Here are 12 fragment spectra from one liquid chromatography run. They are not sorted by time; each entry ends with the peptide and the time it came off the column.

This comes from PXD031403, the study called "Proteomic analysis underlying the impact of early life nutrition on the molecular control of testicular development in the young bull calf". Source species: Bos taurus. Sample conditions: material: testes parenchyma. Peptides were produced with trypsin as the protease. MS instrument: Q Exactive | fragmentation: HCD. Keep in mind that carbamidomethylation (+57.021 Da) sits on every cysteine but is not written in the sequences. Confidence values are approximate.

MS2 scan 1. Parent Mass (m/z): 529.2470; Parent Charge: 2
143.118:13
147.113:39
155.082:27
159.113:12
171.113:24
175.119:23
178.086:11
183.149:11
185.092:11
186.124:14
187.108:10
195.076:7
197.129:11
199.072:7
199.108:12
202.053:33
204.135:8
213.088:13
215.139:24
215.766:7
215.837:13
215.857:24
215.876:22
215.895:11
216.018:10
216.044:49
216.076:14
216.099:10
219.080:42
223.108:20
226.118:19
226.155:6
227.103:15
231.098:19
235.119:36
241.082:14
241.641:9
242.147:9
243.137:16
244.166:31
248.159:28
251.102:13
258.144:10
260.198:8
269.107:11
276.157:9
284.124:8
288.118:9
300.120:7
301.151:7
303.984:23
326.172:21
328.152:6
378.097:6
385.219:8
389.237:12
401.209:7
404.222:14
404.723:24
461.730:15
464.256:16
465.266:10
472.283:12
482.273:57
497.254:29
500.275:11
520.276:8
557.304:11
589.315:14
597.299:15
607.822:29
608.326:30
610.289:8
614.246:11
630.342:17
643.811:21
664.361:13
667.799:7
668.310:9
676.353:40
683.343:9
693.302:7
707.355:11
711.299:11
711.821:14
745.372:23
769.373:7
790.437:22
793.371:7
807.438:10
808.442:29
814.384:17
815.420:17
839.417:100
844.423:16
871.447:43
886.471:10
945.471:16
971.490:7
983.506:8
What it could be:
1) AM(+15.99)YSAELEK [99%]
Peak labels:
m/z 147.113: y1
m/z 276.157: y2
m/z 389.237: y3
m/z 589.315: y5
m/z 676.353: y6
m/z 839.417: y7
m/z 219.080: b2
m/z 258.144: y2-H2O
m/z 500.275: y4-H2O
m/z 155.082: b2-CH4SO
Eluted at 29.5 min

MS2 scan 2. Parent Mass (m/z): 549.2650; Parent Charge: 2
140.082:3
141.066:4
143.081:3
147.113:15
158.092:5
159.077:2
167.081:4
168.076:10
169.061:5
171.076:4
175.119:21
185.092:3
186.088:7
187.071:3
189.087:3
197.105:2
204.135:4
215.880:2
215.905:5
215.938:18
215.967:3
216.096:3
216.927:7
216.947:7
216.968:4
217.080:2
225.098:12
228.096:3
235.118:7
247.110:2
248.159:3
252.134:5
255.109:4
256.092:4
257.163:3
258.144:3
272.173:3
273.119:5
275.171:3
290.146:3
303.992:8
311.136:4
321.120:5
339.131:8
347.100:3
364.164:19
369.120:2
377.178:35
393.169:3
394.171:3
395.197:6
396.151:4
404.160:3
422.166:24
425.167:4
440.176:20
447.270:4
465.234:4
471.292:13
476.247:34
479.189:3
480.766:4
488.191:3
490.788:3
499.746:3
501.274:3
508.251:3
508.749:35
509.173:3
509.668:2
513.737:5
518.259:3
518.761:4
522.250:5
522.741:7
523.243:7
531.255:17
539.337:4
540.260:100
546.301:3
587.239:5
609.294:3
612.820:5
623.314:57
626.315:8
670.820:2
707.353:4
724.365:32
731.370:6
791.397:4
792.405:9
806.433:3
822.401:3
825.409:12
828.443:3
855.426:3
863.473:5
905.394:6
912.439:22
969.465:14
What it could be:
1) QGSTTFVSDR [99%]
Peak labels:
m/z 175.119: y1
m/z 290.146: y2
m/z 377.178: y3
m/z 476.247: y4
m/z 623.314: y5
m/z 724.365: y6
m/z 825.409: y7
m/z 912.439: y8
m/z 969.465: y9
m/z 186.088: b2
m/z 273.119: b3
m/z 168.076: b2-H2O
m/z 169.061: b2-NH3
m/z 255.109: b3-H2O
m/z 256.092: b3-NH3
m/z 905.394: b9-H2O
m/z 158.092: a2
m/z 540.260: prec-H2O++
m/z 171.076: int(ST-H2O)
m/z 189.087: int(ST)
Eluted at 27.3 min

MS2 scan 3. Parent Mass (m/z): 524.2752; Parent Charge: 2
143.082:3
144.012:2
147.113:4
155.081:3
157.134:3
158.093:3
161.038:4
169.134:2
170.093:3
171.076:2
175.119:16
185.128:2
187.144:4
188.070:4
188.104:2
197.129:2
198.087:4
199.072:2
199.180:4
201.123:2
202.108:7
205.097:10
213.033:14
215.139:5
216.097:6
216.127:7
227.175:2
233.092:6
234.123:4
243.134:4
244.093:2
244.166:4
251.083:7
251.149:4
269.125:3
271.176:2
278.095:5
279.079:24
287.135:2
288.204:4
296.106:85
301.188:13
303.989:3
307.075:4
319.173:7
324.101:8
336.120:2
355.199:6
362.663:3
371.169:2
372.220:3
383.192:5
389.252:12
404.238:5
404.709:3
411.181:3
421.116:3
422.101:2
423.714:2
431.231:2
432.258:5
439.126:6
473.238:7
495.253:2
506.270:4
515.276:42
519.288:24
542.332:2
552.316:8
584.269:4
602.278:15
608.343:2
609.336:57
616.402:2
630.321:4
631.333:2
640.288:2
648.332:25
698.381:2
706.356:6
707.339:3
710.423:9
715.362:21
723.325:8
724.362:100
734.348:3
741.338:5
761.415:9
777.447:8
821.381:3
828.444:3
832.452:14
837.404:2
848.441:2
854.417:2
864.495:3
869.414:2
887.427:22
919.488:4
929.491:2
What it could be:
1) QSALESLGSR [99%]
Peak labels:
m/z 175.119: y1
m/z 319.173: y3
m/z 432.258: y4
m/z 519.288: y5
m/z 648.332: y6
m/z 761.415: y7
m/z 832.452: y8
m/z 919.488: y9
m/z 216.097: b2
m/z 287.135: b3
m/z 158.093: y1-NH3
m/z 630.321: y6-H2O
m/z 198.087: b2-H2O
m/z 199.072: b2-NH3
m/z 269.125: b3-H2O
m/z 383.192: b4-NH3
m/z 188.104: a2
Likely interfering peptide: CYDGYTLR [z=2] - y2 288.204, b2 324.101, y3 389.252, b3 439.126, y4 552.316, y5 609.336, y6 724.362, y7 887.427
Eluted at 38.4 min

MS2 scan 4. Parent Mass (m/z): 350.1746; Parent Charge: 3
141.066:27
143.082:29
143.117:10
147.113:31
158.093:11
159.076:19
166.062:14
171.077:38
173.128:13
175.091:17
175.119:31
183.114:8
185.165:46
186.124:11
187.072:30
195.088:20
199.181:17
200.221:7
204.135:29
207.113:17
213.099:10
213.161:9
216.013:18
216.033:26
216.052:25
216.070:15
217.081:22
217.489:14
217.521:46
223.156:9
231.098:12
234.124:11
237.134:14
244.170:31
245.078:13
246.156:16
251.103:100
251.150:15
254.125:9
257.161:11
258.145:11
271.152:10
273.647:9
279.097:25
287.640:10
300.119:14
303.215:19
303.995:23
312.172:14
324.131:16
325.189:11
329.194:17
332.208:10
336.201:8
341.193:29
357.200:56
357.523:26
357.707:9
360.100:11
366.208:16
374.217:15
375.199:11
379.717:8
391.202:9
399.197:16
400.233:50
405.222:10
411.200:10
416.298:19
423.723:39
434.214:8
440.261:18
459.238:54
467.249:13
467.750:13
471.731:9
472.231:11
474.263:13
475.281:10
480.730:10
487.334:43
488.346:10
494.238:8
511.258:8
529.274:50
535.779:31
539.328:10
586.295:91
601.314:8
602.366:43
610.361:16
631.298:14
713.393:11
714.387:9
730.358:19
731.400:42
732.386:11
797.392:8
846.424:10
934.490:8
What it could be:
1) MADEDALRK [99%]
Peak labels:
m/z 147.113: y1
m/z 303.215: y2
m/z 416.298: y3
m/z 487.334: y4
m/z 244.170: y4++
m/z 602.366: y5
m/z 731.400: y6
m/z 366.208: y6++
m/z 846.424: y7
m/z 423.723: y7++
m/z 459.238: y8++
m/z 713.393: y6-H2O
m/z 714.387: y6-NH3
m/z 357.200: y6-H2O++
m/z 175.091: a2
Eluted at 21.6 min

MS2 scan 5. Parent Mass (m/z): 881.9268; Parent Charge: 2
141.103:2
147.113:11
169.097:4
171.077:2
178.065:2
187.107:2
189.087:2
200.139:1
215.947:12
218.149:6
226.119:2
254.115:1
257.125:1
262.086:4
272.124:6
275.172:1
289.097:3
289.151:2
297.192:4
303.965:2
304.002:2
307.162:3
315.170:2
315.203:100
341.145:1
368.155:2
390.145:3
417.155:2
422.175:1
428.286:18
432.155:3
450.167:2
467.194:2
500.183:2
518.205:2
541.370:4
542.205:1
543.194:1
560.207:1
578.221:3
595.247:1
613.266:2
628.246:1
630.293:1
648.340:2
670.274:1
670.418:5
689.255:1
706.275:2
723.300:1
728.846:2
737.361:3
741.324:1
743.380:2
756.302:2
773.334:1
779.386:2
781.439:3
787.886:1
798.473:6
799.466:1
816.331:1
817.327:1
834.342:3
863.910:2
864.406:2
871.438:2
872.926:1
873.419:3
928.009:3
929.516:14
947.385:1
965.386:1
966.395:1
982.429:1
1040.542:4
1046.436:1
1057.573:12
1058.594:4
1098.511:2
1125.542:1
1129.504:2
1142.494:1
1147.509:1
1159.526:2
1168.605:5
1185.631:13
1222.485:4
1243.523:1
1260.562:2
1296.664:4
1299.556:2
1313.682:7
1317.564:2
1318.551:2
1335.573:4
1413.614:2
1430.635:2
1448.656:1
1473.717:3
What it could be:
1) STTCQQQMQELLPAK [99%]
Peak labels:
m/z 147.113: y1
m/z 218.149: y2
m/z 315.203: y3
m/z 428.286: y4
m/z 541.370: y5
m/z 670.418: y6
m/z 798.473: y7
m/z 929.516: y8
m/z 1057.573: y9
m/z 1185.631: y10
m/z 1313.682: y11
m/z 1473.717: y12
m/z 737.361: y12++
m/z 787.886: y13++
m/z 189.087: b2
m/z 450.167: b4
m/z 578.221: b5
m/z 706.275: b6
m/z 834.342: b7
m/z 965.386: b8
m/z 1222.485: b10
m/z 1335.573: b11
m/z 1448.656: b12
m/z 200.139: y2-H2O
m/z 297.192: y3-H2O
m/z 781.439: y7-NH3
m/z 1040.542: y9-NH3
m/z 1168.605: y10-NH3
m/z 1296.664: y11-NH3
m/z 648.340: y11-H2O++
m/z 728.846: y12-NH3++
m/z 779.386: y13-NH3++
m/z 171.077: b2-H2O
m/z 272.124: b3-H2O
m/z 432.155: b4-H2O
m/z 560.207: b5-H2O
m/z 689.255: b6-NH3
m/z 816.331: b7-H2O
m/z 817.327: b7-NH3
m/z 947.385: b8-H2O
m/z 1317.564: b11-H2O
m/z 1318.551: b11-NH3
m/z 1430.635: b12-H2O
m/z 872.926: prec-H2O++
m/z 873.419: prec-NH3++
m/z 141.103: int(PA-CO)
m/z 169.097: int(PA)
m/z 257.125: int(QQ)
m/z 262.086: int(TC)
m/z 289.097: int(CQ)
m/z 390.145: int(TCQ)
m/z 417.155: int(CQQ)
m/z 518.205: int(TCQQ)
m/z 966.395: b8 M+1
Eluted at 58.5 min

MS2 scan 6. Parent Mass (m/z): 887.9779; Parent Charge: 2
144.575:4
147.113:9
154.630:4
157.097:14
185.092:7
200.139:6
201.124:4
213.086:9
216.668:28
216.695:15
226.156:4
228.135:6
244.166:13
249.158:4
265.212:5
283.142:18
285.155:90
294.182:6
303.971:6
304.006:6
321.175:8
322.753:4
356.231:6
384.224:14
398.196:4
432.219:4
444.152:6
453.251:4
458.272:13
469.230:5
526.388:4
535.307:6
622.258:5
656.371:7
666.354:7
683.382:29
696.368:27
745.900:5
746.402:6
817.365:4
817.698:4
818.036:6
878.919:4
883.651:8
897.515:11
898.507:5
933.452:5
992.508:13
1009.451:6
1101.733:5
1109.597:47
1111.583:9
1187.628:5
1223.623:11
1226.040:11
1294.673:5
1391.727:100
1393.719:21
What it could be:
1) GVQVPANPDTLPQPSVR [99%]
Peak labels:
m/z 458.272: y4
m/z 683.382: y6
m/z 897.515: y8
m/z 1109.597: y10
m/z 1294.673: y12
m/z 1391.727: y13
m/z 696.368: y13++
m/z 745.900: y14++
m/z 157.097: b2
m/z 285.155: b3
m/z 384.224: b4
m/z 666.354: b7
m/z 356.231: a4
m/z 185.092: int(PS)
m/z 200.139: int(VQ-CO)
m/z 213.086: int(PD)
m/z 228.135: int(VQ)
m/z 283.142: int(PAN)
m/z 746.402: y14++ M+1
Eluted at 60.6 min

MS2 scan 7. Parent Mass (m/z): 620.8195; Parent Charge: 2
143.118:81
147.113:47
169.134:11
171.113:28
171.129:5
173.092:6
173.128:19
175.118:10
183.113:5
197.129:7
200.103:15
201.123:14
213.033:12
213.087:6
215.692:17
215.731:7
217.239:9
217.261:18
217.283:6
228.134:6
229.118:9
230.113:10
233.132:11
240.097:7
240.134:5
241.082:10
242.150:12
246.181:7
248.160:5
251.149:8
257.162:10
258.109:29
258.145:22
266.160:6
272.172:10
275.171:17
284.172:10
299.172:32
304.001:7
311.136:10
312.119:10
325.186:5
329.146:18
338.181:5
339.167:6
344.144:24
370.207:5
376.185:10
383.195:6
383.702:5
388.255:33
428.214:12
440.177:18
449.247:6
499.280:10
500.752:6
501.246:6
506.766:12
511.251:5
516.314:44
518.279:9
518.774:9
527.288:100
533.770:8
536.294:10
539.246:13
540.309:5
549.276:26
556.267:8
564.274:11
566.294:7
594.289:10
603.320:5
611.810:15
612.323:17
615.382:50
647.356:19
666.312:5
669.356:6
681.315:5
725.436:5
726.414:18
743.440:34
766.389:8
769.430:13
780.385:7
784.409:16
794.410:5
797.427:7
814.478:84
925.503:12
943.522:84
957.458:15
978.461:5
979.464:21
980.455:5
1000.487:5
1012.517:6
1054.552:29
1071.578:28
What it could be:
1) LDDLHSLYHK [99%]
Peak labels:
m/z 147.113: y1
m/z 284.172: y2
m/z 647.356: y5
m/z 784.409: y6
m/z 449.247: y7++
m/z 1012.517: y8
m/z 506.766: y8++
m/z 564.274: y9++
m/z 229.118: b2
m/z 344.144: b3
m/z 594.289: b5
m/z 681.315: b6
m/z 794.410: b7
m/z 957.458: b8
m/z 266.160: y2-H2O
m/z 766.389: y6-H2O
m/z 383.702: y6-H2O++
m/z 201.123: a2
m/z 566.294: a5
m/z 611.810: prec-H2O++
Eluted at 37.9 min

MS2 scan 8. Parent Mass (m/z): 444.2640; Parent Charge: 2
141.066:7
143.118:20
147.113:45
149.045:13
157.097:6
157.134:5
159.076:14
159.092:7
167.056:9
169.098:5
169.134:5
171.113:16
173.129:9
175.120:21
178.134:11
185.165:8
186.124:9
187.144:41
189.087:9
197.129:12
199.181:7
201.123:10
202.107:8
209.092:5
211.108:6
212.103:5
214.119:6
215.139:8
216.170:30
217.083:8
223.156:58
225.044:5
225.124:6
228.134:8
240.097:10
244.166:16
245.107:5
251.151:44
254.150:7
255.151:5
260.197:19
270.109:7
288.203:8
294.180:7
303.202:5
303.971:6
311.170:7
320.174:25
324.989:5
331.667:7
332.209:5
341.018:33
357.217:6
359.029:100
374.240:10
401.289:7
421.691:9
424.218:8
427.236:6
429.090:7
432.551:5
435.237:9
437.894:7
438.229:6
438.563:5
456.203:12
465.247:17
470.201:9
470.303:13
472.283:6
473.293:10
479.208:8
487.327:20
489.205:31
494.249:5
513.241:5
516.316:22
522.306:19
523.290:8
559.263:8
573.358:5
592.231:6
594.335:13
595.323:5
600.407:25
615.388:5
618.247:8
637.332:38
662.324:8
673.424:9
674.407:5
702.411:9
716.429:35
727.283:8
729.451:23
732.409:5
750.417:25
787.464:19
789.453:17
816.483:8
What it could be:
1) ASEILNLK [99%]
Peak labels:
m/z 147.113: y1
m/z 260.197: y2
m/z 374.240: y3
m/z 487.327: y4
m/z 244.166: y4++
m/z 600.407: y5
m/z 729.451: y6
m/z 816.483: y7
m/z 159.076: b2
m/z 357.217: y3-NH3
m/z 470.303: y4-NH3
m/z 141.066: b2-H2O
m/z 270.109: b3-H2O
Eluted at 50.4 min

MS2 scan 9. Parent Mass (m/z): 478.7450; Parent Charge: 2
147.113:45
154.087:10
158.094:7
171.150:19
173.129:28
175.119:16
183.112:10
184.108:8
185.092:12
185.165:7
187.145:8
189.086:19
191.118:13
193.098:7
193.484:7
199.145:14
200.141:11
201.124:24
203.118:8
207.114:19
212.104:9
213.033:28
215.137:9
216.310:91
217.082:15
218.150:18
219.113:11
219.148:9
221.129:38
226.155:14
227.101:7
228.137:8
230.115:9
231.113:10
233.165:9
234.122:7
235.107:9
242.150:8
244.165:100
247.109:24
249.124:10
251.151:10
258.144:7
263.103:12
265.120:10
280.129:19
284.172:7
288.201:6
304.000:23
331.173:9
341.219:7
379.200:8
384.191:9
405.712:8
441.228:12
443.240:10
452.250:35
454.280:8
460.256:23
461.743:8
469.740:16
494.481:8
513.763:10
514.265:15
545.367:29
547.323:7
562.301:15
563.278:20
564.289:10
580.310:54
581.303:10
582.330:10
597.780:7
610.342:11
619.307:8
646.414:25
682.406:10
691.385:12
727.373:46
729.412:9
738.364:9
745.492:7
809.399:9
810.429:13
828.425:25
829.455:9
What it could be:
1) GATFQSFAK [99%]
Peak labels:
m/z 147.113: y1
m/z 218.150: y2
m/z 452.250: y4
m/z 580.310: y5
m/z 727.373: y6
m/z 828.425: y7
m/z 230.115: b3
m/z 200.141: y2-H2O
m/z 201.124: y2-NH3
m/z 562.301: y5-H2O
m/z 563.278: y5-NH3
m/z 405.712: y7-H2O++
m/z 441.228: y8-H2O++
m/z 212.104: b3-H2O
m/z 469.740: prec-H2O++
Eluted at 42.4 min

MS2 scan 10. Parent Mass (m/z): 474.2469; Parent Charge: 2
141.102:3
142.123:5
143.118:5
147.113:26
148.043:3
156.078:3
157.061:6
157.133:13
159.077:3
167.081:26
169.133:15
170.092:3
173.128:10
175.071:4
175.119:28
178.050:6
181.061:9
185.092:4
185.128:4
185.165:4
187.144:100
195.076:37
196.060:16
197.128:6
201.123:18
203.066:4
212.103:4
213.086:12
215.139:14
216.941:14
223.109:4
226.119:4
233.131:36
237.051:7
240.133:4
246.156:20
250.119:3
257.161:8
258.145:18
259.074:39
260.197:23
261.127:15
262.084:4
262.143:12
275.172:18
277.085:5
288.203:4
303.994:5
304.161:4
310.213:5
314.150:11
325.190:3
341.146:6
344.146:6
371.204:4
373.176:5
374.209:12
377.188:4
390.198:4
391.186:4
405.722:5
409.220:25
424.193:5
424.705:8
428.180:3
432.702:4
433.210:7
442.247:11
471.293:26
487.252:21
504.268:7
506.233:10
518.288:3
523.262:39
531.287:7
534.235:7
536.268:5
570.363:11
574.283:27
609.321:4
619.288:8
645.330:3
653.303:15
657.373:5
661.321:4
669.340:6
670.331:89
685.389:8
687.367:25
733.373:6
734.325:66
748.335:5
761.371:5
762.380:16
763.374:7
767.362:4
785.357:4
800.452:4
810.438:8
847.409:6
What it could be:
1) M(+15.99)LLSPDQK [99%]
Peak labels:
m/z 147.113: y1
m/z 275.172: y2
m/z 390.198: y3
m/z 487.252: y4
m/z 574.283: y5
m/z 687.367: y6
m/z 800.452: y7
m/z 261.127: b2
m/z 374.209: b3
m/z 257.161: y2-H2O
m/z 258.145: y2-NH3
m/z 373.176: y3-NH3
m/z 197.128: b2-CH4SO
m/z 310.213: b3-CH4SO
m/z 609.321: b6-CH4SO
m/z 233.131: a2
m/z 442.247: prec-CH4SO++
m/z 341.146: int(PDQ)
m/z 428.180: int(SPDQ)
Eluted at 30.0 min

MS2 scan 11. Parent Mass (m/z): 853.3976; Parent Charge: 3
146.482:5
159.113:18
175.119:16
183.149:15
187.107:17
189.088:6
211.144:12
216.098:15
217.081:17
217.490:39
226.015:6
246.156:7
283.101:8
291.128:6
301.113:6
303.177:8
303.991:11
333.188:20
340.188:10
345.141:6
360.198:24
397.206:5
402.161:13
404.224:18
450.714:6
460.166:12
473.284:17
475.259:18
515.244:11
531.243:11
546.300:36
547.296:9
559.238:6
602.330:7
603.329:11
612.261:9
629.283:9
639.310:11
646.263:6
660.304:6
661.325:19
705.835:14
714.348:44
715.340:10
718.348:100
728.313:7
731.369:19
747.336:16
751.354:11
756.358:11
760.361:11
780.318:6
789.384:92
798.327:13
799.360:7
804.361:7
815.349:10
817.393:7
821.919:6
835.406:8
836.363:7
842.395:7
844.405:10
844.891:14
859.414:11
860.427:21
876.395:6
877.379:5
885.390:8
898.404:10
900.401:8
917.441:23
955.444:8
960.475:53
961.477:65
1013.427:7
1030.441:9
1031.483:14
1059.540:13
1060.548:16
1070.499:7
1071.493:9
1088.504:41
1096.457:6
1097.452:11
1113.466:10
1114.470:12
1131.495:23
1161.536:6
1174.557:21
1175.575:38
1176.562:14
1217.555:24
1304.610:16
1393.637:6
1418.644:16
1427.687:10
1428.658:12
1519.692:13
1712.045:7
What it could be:
1) SEGQLNGETNTPIEGNQAGDAAASAR [99%]
Peak labels:
m/z 175.119: y1
m/z 246.156: y2
m/z 333.188: y3
m/z 404.224: y4
m/z 475.259: y5
m/z 546.300: y6
m/z 661.325: y7
m/z 718.348: y8
m/z 789.384: y9
m/z 917.441: y10
m/z 1031.483: y11
m/z 1088.504: y12
m/z 1217.555: y13
m/z 1427.687: y15
m/z 714.348: y15++
m/z 217.081: b2
m/z 402.161: b4
m/z 515.244: b5
m/z 629.283: b6
m/z 815.349: b8
m/z 1030.441: b10
m/z 1131.495: b11
m/z 450.714: y10-NH3++
m/z 1070.499: y12-H2O
m/z 1071.493: y12-NH3
m/z 705.835: y15-NH3++
m/z 756.358: y16-NH3++
m/z 612.261: b6-NH3
m/z 798.327: b8-NH3
m/z 1013.427: b10-NH3
m/z 1113.466: b11-H2O
m/z 1114.470: b11-NH3
m/z 189.088: a2
m/z 183.149: int(PI-CO)
m/z 211.144: int(PI)
m/z 216.098: int(TN)
m/z 283.101: int(NGE-H2O)
m/z 301.113: int(NGE)
m/z 340.188: int(PIE)
m/z 345.141: int(ETN)
m/z 397.206: int(PIEG)
m/z 639.310: int(PIEGNQ)
Likely interfering peptide: SVTNEDVTQEELGGAR [z=2] - b2 187.107, y3 303.177, y4 360.198, y5 473.284, b5 531.243, b6 646.263, y7 731.369, y9 960.475, y10 1059.540
Eluted at 40.5 min

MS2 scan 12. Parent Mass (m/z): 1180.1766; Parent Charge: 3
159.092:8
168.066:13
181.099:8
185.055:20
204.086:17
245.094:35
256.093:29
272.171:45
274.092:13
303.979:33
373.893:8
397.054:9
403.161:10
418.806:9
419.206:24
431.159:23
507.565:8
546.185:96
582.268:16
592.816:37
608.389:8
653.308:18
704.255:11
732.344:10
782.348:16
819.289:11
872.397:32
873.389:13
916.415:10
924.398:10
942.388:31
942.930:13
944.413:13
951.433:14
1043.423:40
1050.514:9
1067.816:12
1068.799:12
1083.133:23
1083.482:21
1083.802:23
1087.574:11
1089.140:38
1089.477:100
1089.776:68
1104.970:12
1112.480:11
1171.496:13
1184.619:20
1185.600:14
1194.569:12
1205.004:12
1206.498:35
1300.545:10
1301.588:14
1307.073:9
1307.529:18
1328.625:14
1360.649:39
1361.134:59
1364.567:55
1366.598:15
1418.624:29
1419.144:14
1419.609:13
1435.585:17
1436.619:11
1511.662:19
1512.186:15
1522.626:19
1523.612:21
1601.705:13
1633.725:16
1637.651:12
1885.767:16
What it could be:
1) DSAPM(+15.99)GEDPTLSLHSVTFDSAGTYTCEAYM(+15.99)PR [99%]
Peak labels:
m/z 272.171: y2
m/z 419.206: y3
m/z 582.268: y4
m/z 653.308: y5
m/z 782.348: y6
m/z 942.388: y7
m/z 1043.423: y8
m/z 1206.498: y9
m/z 1307.529: y10
m/z 1364.567: y11
m/z 1435.585: y12
m/z 1522.626: y13
m/z 1637.651: y14
m/z 1885.767: y16
m/z 1104.970: y19++
m/z 1205.004: y21++
m/z 1089.140: y29+++
m/z 704.255: b7
m/z 819.289: b8
m/z 951.433: b18++
m/z 185.055: b2-H2O
m/z 256.093: b3-H2O
m/z 403.161: int(SAPM(+15.99))
m/z 431.159: int(PM(+15.99)GE)
m/z 546.185: int(PM(+15.99)GED)
m/z 1089.477: y29+++ M+1
Eluted at 79.2 min